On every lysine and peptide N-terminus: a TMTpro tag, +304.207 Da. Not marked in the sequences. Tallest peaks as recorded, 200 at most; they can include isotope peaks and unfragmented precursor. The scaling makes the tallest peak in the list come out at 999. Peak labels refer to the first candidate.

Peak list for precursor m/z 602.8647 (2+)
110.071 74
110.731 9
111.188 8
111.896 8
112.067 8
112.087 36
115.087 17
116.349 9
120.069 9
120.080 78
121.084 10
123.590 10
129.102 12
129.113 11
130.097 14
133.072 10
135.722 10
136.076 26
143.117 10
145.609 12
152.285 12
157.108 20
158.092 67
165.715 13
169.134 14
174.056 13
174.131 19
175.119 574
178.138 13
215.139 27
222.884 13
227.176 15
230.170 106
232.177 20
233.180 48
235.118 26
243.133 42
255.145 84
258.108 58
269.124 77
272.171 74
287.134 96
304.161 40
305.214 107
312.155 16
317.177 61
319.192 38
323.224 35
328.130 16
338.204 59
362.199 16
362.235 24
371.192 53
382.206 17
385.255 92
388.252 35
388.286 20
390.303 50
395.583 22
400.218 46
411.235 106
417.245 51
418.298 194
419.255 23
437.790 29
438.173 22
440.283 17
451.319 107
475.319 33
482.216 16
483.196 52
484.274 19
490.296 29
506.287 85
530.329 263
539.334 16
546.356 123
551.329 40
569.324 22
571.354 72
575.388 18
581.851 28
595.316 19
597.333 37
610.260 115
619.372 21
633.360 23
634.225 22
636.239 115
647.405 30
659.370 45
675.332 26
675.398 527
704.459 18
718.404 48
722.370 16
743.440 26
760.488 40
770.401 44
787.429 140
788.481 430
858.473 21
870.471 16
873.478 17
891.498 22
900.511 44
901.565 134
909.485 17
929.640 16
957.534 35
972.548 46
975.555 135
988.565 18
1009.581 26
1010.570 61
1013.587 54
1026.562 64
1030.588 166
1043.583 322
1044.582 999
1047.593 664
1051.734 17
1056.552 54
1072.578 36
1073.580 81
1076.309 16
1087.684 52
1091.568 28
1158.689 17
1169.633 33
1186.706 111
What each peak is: 175.119 y1 +R, 304.161 y2 +E, 417.245 y3 +L, 530.329 y4 +L, 659.370 y5 +E, 787.429 y6 +Q, 418.298 b1 +L, 546.356 b2 +Q, 675.398 b3 +E, 788.481 b4 +L, 901.565 b5 +L, 157.108 y1-H2O, 158.092 y1-NH3, 287.134 y2-NH3, 400.218 y3-NH3, 770.401 y6-NH3, 1013.587 b6-NH3, 390.303 a1, 647.405 a3, 760.488 a4, 371.192 internal QEL, 484.274 internal QELL, 112.087 imm(R-NH3), 129.113 imm(R), 305.214 intact tag
Candidate sequences: {"LQELLER": "tentative, 50%", "LQEILER": "tentative, 50%"}
Neutral mass: 1203.715 Da

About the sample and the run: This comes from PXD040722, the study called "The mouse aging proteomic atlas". In terms of species, the sample is from Mus musculus. Sample conditions: strain: C57BL/6J; genotype: wild type; mixed in run: ages 6, 15, 24 and 30 months. The peptides result from digestion with trypsin. Data acquired on Orbitrap Fusion Lumos.